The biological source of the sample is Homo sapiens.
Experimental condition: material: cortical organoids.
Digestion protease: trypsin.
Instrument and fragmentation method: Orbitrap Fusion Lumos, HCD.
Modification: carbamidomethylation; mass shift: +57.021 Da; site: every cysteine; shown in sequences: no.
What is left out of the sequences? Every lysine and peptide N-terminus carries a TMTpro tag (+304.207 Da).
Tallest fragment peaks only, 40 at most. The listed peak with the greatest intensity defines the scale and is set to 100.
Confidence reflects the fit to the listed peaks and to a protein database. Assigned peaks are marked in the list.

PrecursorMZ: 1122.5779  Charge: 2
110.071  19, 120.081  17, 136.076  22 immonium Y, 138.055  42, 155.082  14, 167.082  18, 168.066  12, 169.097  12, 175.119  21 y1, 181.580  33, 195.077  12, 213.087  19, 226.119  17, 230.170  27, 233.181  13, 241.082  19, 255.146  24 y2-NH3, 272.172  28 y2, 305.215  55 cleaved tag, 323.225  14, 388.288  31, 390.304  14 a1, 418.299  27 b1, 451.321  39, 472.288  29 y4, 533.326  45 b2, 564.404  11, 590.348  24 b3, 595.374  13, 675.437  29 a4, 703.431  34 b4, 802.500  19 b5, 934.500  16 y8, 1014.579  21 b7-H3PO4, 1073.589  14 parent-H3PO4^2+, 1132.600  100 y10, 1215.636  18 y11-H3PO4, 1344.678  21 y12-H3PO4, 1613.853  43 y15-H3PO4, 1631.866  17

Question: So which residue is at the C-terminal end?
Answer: Arginine (R).

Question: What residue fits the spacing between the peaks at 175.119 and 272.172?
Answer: The difference is 97.053, which corresponds to proline (P), residue mass 97.053.

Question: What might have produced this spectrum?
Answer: LDGLVET[+79.9663]PTGYIESLPR
Confidence: secure

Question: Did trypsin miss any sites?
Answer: None were missed.

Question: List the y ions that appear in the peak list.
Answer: y1, y2, y4, y8 and y10.